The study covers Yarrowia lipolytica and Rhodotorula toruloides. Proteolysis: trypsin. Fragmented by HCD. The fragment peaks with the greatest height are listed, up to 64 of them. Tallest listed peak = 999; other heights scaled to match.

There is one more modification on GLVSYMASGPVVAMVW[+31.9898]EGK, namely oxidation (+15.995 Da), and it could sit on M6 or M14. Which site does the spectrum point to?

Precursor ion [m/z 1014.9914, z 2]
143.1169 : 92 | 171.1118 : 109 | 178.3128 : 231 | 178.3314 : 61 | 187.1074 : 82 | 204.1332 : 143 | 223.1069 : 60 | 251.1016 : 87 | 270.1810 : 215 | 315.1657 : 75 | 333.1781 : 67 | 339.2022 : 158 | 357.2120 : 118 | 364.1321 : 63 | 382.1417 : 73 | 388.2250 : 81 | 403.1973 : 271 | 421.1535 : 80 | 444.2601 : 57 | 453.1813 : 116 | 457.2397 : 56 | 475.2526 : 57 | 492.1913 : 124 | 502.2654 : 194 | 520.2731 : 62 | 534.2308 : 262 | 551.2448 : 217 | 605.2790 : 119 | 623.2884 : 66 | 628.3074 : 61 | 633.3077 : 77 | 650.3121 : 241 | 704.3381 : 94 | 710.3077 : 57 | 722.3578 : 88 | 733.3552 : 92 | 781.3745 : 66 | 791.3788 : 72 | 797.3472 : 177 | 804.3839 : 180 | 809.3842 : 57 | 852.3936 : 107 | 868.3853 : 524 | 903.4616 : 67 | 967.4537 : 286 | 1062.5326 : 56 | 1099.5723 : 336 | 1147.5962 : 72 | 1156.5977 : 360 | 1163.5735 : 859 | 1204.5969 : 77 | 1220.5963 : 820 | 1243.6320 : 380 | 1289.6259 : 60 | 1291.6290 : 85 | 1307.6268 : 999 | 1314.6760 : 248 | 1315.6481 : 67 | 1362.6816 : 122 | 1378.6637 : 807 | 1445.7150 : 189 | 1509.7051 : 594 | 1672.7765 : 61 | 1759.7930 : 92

The modification is located at M14, i.e. GLVSYMASGPVVAM[+15.9949]VW[+31.9898]EGK. Take y10 at 1163.5735, y11 at 1220.5963 and y12 at 1307.6268: this evidence fits M14 and not M6.

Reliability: 0.90
Labelled peaks: 204.1332: y2 +GK; 333.1781: y3 +E; 551.2448: y4 +W[+31.9898]; 650.3121: y5 +V; 797.3472: y6 +M[+15.9949]; 868.3853: y7 +A; 967.4537: y8 +V; 1163.5735: y10 +PV; 1220.5963: y11 +G; 1307.6268: y12 +S; 1378.6637: y13 +A; 1509.7051: y14 +M; 1672.7765: y15 +Y; 1759.7930: y16 +S; 171.1118: b2 +GL; 270.1810: b3 +V; 357.2120: b4 +S; 520.2731: b5 +Y; 722.3578: b7 +MA; 809.3842: b8 +S; 1062.5326: b11 +GPV; 187.1074: y2-17; 315.1657: y3-18; 804.3839: y7-64; 1099.5723: y10-64; 1156.5977: y11-64; 1243.6320: y12-64; 1289.6259: y12-18; 1445.7150: y14-64; 339.2022: b4-18; 502.2654: b5-18; 633.3077: b6-18; 704.3381: b7-18; 791.3788: b8-18; 143.1169: a2; 223.1069: SY-28 internal; 251.1016: SY internal; 364.1321: SYM-18 internal; 382.1417: SYM internal; 453.1813: SYMA internal